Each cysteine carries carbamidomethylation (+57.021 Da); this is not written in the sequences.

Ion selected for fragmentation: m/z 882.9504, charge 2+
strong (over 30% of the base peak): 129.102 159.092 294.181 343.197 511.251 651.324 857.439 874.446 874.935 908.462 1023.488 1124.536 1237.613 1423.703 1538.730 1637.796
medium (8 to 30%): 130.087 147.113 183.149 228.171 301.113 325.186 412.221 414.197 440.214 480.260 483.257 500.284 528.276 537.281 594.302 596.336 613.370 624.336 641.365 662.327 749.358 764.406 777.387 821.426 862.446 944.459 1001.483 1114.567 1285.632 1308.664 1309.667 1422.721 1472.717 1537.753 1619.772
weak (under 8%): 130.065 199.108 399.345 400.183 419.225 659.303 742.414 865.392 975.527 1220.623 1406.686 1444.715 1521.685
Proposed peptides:
1) KVDNALTDSGIGGGWFK (confidence 0.99)
Elemental formula: C79H121N21O25
Monoisotopic mass: 1763.8842 Da
Precursor error: +1.1 ppm
Backbone bonds with an ion: 15 of 16
Protein: lytic cellulose monooxygenase (C4-dehydrogenating) (SMACR_03679, A0A8S9A3A7)
Location: 106-122
Peak annotations: y(1)-H2O 129.102; y(1)-NH3 130.087; y(1) 147.113; imm. W 159.092; b(2) 228.171; y(2) 294.181; int. DNA 301.113; b(3)-H2O 325.186; b(3) 343.197; int. VDNA 400.183; int. DNAL 414.197; b(4)-NH3 440.214; y(3) 480.260; a(5) 500.284; b(5)-NH3 511.251; b(5) 528.276; y(4) 537.281; y(5) 594.302; a(6) 613.370; b(6)-NH3 624.336; b(6) 641.365; y(6) 651.324; b(7) 742.414; y(7) 764.406; y(8) 821.426; b(8) 857.439; parent-NH3++ 874.446; y(9) 908.462; b(9) 944.459; b(10) 1001.483; y(10) 1023.488; b(11) 1114.567; y(11) 1124.536; y(12) 1237.613; b(14) 1285.632; y(13) 1308.664; y(13) M+1 1309.667; y(14) 1422.721; y(15) 1537.753; y(16)-NH3 1619.772

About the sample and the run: The material is from Sordaria macrospora. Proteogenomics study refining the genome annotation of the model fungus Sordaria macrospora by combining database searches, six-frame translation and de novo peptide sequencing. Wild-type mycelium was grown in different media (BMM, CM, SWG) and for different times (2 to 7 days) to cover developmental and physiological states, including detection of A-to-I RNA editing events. Experimental condition: strain: R19027 (wild type); genotype: wild type; genome: PRJNA391581; material: mycelium; time: 7 days; medium: BMM liquid medium; method: trypsin digestion, pH 8. Proteolysis: trypsin.